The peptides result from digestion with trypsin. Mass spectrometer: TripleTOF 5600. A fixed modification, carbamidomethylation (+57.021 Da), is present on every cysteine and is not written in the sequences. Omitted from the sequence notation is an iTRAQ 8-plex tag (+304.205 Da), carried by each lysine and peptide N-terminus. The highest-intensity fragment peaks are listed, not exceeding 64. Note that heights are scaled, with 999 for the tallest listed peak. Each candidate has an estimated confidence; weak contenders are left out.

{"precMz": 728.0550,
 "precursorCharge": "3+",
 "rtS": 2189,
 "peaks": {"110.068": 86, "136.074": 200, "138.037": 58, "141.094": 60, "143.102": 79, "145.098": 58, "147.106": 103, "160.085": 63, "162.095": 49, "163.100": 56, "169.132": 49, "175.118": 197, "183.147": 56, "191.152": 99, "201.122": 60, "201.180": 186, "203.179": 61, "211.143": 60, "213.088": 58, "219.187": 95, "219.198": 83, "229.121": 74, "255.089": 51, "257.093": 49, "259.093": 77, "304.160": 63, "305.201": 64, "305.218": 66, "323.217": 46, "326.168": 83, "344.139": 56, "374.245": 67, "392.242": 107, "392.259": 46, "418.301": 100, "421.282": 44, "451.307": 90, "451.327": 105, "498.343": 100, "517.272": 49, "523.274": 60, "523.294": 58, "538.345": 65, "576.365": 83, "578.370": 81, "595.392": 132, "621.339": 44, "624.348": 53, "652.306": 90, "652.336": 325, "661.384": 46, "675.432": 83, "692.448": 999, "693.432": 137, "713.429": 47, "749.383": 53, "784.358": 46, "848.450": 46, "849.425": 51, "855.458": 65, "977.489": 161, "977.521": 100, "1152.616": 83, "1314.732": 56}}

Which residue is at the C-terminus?
Arginine, R.

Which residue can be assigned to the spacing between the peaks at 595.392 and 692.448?
The step is 97.056; proline (P) has residue mass 97.053 and matches it.

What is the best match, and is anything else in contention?
#1 SMEPVEVADIDPPPLIR: 99%

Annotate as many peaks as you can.
175.12 = y1 | 392.24 = b1 | 421.28 = int PPLI | 498.34 = y4 | 523.29 = b2 | 578.37 = y5-NH3 | 595.39 = y5 | 652.34 = b3 | 675.43 = y6-NH3 | 692.45 = y6 | 749.38 = b4 | 848.45 = b5 | 977.49 = b6

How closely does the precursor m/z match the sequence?
We calculate m/z 728.0625, so the error is -10.4 ppm.

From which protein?
Uncharacterized protein (Ahy_Scaffold9g108574, A0A444WN32), residues 1501 to 1517; the same sequence is also encoded elsewhere (other genes: 1).